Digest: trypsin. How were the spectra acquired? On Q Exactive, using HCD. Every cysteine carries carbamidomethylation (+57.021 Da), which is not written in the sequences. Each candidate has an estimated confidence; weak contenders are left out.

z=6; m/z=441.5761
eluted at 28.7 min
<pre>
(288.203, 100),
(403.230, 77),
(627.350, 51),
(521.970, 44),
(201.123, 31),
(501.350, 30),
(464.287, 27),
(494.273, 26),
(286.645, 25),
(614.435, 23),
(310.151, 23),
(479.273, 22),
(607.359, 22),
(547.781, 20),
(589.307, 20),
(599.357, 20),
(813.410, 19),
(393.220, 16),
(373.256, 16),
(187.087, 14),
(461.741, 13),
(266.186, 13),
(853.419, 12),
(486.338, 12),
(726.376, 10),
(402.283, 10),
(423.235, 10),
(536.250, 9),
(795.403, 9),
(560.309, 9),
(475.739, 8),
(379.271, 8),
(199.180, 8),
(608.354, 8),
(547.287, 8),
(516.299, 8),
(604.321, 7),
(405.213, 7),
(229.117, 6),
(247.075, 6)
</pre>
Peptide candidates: {"TAHIALMDIDPTRLEESHIVVRK": "good"}
Cleavages seen: 10 of 22
Explained peaks:
<pre>
(288.203, 100) (?),
(403.230, 77) (?),
(627.350, 51) (?),
(521.970, 44) (y13+++),
(201.123, 31) (?),
(501.350, 30) (y4),
(464.287, 27) (?),
(494.273, 26) (b5),
(286.645, 25) (?),
(614.435, 23) (y5),
(310.151, 23) (b3),
(479.273, 22) (?),
(607.359, 22) (b6),
(547.781, 20) (?),
(589.307, 20) (?),
(599.357, 20) (?),
(813.410, 19) (?),
(393.220, 16) (?),
(373.256, 16) (?),
(187.087, 14) (?),
(461.741, 13) (?),
(266.186, 13) (?),
(853.419, 12) (b8),
(486.338, 12) (?),
(726.376, 10) (PTRLEE internal),
(402.283, 10) (y3),
(423.235, 10) (b4),
(536.250, 9) (?),
(795.403, 9) (?),
(560.309, 9) (y14+++),
(475.739, 8) (?),
(379.271, 8) (?),
(199.180, 8) (?),
(608.354, 8) (?),
(547.287, 8) (?),
(516.299, 8) (?),
(604.321, 7) (?),
(405.213, 7) (?),
(229.117, 6) (?),
(247.075, 6) (?)
</pre>